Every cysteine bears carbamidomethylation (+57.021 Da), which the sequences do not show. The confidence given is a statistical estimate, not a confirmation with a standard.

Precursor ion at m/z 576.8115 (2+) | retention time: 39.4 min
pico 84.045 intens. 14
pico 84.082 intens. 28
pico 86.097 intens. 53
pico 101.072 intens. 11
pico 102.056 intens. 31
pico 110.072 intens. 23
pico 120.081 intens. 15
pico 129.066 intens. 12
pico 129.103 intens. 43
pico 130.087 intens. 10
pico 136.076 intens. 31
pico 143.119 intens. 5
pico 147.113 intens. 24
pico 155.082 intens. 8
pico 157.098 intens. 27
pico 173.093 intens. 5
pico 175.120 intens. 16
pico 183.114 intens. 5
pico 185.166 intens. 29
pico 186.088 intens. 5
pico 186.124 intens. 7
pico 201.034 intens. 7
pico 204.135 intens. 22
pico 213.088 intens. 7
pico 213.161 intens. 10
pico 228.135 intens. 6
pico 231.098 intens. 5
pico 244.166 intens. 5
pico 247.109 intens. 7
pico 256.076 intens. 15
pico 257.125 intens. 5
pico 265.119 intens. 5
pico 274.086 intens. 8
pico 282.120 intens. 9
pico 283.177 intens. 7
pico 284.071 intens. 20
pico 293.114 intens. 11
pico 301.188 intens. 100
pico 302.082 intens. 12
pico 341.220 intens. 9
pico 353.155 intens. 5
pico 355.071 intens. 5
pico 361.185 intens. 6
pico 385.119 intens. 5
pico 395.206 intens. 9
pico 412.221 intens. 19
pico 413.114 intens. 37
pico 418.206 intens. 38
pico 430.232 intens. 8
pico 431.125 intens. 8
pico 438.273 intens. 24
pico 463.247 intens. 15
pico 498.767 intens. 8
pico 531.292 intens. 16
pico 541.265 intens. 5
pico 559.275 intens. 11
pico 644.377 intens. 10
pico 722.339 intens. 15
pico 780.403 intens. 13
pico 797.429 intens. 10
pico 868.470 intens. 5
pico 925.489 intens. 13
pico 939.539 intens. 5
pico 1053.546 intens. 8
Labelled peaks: y1 (175.120), y3 (361.185), y4 (418.206), y5 (531.292), y6 (644.377), y7 (797.429), y8 (868.470), y9 (925.489), y9²⁺ (463.247), y10²⁺ (498.767), y11 (1053.546), b2 (157.098), b3 (228.135), y7-NH3 (780.403), a2 (129.103), int(GAG) (186.088), int(GAGA) (257.125), int(GAH[+15.9949]) (282.120), int(LLGG) (341.220), int(AGAH[+15.9949]) (353.155), int(GAH[+15.9949]L) (395.206), Imm-E-H2O (84.045), Imm-L/I (86.097), Imm-E (102.056), Imm-H (110.072)
Peptide call: VGAGAH[+15.9949]LLGGER, probability 0.90
PTMs: oxidation on H6; Theoretical neutral mass: 1151.6047 Da; Precursor error: +3.2 ppm; Explained intensity: 41%; Cleavages seen: 10 of 11; Stretches of unproven order: G10-E11

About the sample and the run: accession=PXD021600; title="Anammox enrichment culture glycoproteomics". Species listed for the study: Candidatus Kuenenia stuttgartensis and Candidatus Brocadia sapporoensis. Sample conditions: material: enrichment culture biomass. Enzyme: trypsin. Mass spectrometer Q Exactive, fragmentation HCD.